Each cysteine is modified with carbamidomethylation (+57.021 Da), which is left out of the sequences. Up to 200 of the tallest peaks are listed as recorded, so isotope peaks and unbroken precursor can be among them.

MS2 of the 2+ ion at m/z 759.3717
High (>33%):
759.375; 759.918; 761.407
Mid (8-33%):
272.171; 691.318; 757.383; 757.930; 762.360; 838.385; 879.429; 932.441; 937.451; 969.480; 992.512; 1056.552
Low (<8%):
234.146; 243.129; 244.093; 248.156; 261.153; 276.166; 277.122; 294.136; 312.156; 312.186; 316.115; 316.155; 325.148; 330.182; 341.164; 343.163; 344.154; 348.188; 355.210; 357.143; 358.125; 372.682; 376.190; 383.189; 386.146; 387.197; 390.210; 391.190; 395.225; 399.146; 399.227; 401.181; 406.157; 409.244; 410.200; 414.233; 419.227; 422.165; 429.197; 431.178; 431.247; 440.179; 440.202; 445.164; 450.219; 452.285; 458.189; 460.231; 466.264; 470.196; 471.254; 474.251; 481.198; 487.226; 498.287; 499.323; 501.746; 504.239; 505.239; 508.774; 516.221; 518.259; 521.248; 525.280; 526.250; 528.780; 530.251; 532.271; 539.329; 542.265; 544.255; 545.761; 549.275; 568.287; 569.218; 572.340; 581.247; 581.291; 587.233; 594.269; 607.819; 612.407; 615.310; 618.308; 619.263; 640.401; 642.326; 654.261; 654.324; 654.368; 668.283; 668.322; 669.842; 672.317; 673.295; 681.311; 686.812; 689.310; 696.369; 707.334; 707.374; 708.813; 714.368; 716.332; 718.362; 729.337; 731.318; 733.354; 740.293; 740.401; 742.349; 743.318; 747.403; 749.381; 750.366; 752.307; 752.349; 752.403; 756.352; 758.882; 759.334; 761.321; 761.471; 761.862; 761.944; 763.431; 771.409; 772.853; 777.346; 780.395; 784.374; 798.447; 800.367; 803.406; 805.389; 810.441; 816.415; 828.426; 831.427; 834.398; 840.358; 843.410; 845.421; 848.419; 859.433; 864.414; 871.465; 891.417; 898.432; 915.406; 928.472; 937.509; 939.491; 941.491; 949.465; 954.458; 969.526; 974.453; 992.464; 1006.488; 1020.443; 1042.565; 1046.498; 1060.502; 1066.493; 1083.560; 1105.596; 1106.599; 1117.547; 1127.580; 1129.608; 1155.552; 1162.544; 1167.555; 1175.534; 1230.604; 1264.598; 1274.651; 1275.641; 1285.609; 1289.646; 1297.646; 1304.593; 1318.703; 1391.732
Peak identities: none made
Peptide call: unassigned
Precursor neutral mass: 1516.729 Da

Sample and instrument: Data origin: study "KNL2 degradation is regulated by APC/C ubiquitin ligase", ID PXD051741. The biological source of the sample is Arabidopsis thaliana. Conditions of this sample: extract: IgG bead affinity purification, in-gel tryptic digest. The proteins underwent trypsin digestion. Instrument used: maXis.